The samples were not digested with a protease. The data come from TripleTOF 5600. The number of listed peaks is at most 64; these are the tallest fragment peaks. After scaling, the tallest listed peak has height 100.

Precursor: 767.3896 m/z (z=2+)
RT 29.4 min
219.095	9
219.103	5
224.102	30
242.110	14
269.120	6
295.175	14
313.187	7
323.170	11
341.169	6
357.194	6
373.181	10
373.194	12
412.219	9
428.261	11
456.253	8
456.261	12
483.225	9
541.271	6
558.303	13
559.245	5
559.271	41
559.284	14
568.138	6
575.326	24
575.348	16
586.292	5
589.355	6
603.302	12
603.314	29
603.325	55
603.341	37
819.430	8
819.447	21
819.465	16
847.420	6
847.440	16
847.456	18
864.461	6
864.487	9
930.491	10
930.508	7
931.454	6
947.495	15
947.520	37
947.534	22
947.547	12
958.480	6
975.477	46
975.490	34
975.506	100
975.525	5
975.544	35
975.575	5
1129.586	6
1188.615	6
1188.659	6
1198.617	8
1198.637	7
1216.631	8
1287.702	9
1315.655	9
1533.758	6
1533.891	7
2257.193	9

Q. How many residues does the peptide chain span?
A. Number of residues: 14.

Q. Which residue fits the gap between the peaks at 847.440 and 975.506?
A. Peak-to-peak difference 128.066; matches glutamine (Q), residue mass 128.059.

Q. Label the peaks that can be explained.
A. y2 219.095 | internal PGS-H2O 224.102 | internal PGS 242.110 | b2-NH3 269.120 | b3 357.194 | internal PFQ 373.181 | internal PGSVA 412.219 | a4 428.261 | b4 456.253 | y6-H2O 541.271 | y6 559.271 | a5 575.326 | b5-NH3 586.292 | b5 603.325 | a7 819.447 | b7 847.440 | y9 931.454 | a8 947.520 | b8-NH3 958.480 | b8 975.506 | b10 1129.586 | a11 1188.615 | b11-H2O 1198.617 | b11 1216.631 | a12 1287.702 | b12 1315.655 | prec 1533.758

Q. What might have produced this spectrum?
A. REAVFPFQPGSVAE (confident, 99%)

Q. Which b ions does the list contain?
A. b3, b4, b5, b7, b8, b10, b11 and b12.

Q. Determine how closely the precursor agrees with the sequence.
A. The m/z should be 767.3884 in theory, so the error is +1.5 ppm.

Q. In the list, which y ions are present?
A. y2, y6 and y9.

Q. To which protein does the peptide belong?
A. Galectin-1 (LGALS1, P09382), residues 74 to 87.